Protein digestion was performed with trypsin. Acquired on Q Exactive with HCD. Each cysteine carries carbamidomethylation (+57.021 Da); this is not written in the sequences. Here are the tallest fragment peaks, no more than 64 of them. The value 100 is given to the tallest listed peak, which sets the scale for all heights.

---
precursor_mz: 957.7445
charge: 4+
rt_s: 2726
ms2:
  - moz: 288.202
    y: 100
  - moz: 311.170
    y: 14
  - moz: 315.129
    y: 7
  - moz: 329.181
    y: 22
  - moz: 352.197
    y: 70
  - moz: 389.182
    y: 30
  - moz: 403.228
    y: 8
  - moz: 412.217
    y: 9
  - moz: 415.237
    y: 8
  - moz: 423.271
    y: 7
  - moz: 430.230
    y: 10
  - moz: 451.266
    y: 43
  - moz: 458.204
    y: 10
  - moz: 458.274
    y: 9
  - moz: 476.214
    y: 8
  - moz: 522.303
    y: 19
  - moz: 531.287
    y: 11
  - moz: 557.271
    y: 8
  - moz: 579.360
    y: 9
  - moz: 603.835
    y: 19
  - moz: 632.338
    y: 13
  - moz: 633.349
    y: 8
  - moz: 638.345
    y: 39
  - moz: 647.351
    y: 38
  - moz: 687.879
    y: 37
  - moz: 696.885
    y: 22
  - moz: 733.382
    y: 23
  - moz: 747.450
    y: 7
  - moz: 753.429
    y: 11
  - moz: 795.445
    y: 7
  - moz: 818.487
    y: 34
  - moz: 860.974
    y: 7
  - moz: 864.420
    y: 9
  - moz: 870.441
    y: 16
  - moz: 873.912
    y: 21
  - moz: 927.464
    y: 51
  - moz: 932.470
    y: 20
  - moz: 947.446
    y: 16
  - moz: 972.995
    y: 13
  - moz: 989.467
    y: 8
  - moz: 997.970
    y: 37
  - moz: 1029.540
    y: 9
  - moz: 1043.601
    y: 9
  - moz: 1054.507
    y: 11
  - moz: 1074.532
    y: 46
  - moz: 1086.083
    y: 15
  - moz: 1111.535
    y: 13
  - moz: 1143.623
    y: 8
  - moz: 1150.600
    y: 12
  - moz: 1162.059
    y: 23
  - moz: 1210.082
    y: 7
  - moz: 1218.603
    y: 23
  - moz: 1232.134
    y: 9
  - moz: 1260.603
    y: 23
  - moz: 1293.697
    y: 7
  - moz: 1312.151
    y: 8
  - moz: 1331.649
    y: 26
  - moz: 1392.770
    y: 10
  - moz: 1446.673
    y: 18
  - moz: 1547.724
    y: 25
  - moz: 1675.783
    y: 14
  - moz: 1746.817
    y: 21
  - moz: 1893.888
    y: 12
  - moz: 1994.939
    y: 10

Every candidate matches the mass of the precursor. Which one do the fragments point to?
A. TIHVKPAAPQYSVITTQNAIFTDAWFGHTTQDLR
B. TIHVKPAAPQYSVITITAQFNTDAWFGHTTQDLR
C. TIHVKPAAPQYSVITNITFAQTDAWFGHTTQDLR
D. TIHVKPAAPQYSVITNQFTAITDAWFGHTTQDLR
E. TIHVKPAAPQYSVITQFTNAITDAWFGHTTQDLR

Option C, TIHVKPAAPQYSVITNITFAQTDAWFGHTTQDLR. The b and y ions that match come to 29 for A, 29 for B, 38 for C, 31 for D and 29 for E.

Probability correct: 0.99
Fragment ions:
y2 288.202
b3 352.197
y8 927.464
y9 1074.532
b4 451.266
b12-H2O++ 638.345
b12++ 647.351
y17++ 997.970
b13-H2O++ 687.879
b8 818.487
internal PQY 389.182
y11 1331.649
y13 1547.724
y6 733.382
y10 1260.603
y20++ 1162.059
y21++ 1218.603
internal ITN 329.181
b13++ 696.885
y15++ 873.912
y15 1746.817
b10++ 522.303
b11++ 603.835
y12 1446.673
y16++ 947.446
y7 870.441
y14 1675.783
internal ITN-H2O 311.170
y5 632.338
y19++ 1111.535
y16 1893.888
y4 531.287
y18++ 1054.507
b14++ 753.429
y17 1994.939
b13 1392.770
internal TNIT 430.230
b5 579.360
b10 1043.601
b9++ 458.274
internal PQYS 476.214
y3 403.228
b7 747.450
b16++ 860.974
a4 423.271
b12 1293.697
y21-NH3++ 1210.082